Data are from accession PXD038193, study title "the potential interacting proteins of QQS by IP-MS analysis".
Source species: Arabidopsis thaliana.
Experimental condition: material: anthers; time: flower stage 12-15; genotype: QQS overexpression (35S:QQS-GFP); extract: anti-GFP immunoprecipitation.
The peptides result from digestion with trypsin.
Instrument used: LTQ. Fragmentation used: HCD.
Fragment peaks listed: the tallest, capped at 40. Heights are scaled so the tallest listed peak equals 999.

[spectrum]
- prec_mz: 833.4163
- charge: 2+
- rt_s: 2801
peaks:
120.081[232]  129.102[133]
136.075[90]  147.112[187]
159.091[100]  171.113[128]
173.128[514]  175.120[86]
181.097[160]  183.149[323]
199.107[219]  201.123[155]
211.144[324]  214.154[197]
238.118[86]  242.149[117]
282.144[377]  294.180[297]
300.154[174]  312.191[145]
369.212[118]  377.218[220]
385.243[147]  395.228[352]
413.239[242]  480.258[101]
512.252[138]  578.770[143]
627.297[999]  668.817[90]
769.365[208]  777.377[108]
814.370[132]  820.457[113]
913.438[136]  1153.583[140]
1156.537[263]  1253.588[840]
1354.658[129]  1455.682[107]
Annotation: 627.297 = y11^2 | 1253.588 = y11 | 173.128 = internal TV-28 | 282.144 = internal PTT-18 | 395.228 = b4-18 | 211.144 = b2 | 183.149 = a2 | 294.180 = y2 | 1156.537 = y10 | 413.239 = b4 | 120.081 = immonium F | 199.107 = internal PT | 147.112 = y1 | 300.154 = internal PTT | 181.097 = internal PT-18 | 201.123 = internal TV | 385.243 = a4 | 312.191 = b3 | 578.770 = y10^2 | 512.252 = y4 | 129.102 = y1-18 | 171.113 = internal PT-28 | 1455.682 = y13 | 668.817 = y12-18^2
Peptide matches:
- LPTTPPESMTVSMFK (99%)
Modified residues: none | Formula: C74H120N16O23S2 | Theoretical neutral mass: 1664.8154 Da | Bonds covered: 7 of 14 | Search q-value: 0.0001 | Observed mass: 1664.818 Da | Stretches of unproven order: L1-P2, P6-V11, S12-M13